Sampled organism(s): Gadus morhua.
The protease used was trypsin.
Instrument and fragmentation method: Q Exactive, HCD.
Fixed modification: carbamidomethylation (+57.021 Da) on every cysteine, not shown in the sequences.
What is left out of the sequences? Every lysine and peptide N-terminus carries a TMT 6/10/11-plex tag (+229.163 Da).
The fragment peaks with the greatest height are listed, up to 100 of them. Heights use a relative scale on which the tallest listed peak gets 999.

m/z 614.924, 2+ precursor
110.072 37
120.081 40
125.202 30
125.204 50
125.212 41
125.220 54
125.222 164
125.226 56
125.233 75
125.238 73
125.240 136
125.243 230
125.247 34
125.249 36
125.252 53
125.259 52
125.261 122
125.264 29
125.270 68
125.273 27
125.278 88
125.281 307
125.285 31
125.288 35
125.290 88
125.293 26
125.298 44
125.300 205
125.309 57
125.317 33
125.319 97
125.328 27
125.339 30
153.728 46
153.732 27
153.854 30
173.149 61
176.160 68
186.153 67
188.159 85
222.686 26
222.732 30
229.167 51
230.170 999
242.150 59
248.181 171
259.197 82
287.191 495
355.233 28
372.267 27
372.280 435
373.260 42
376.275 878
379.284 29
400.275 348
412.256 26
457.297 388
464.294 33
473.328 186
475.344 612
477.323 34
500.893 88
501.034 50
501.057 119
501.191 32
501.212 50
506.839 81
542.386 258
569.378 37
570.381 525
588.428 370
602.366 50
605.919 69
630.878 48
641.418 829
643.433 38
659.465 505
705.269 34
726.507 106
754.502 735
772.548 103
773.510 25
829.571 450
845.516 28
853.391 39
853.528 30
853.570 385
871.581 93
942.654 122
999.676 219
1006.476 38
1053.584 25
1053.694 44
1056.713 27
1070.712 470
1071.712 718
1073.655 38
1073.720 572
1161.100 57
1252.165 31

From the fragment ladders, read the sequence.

Precursor m/z 614.924, charge 2+, neutral mass 1227.833 Da.

y series, reading in from the C-terminus, initial value water plus a proton (19.018):
y1 376.275: +357.257 = K(+229.16)
y2 475.344: +99.069 = V
y3 588.428: +113.084 = L/I
y4 659.465: +71.037 = A
y5 772.548: +113.083 = L/I
y6 829.571: +57.023 = G
y7 942.654: +113.083 = L/I
Remaining mass between the last y ion and MH+: 286.19 = G with the terminal +229.16

The b-ion series, read from the N-terminus, with a start of 1.007 (one proton):
b1 287.191: +286.184 = G with the terminal +229.16
b2 400.275: +113.084 = L/I
b3 457.297: +57.022 = G
b4 570.381: +113.084 = L/I
b5 641.418: +71.037 = A
b6 754.502: +113.084 = L/I
b7 853.570: +99.068 = V
From the end of the b ladder to the whole peptide (MH+, less water): 357.26 = K(+229.16)

The peptide GIGLAIVK is the match, with a theoretical mass of 1227.832 Da. The ladders do not distinguish L from I.

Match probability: 99%
Peak assignments: 376.275 = y1; 475.344 = y2; 588.428 = y3; 659.465 = y4; 772.548 = y5; 829.571 = y6; 942.654 = y7; 287.191 = b1; 400.275 = b2; 457.297 = b3; 570.381 = b4; 641.418 = b5; 754.502 = b6; 853.570 = b7; 259.197 = a1; 372.280 = a2; 542.386 = a4; 726.507 = a6; 605.919 = precursor-H2O²⁺; 242.150 = internal GLA; 355.233 = internal IGLA; 230.170 = cleaved tag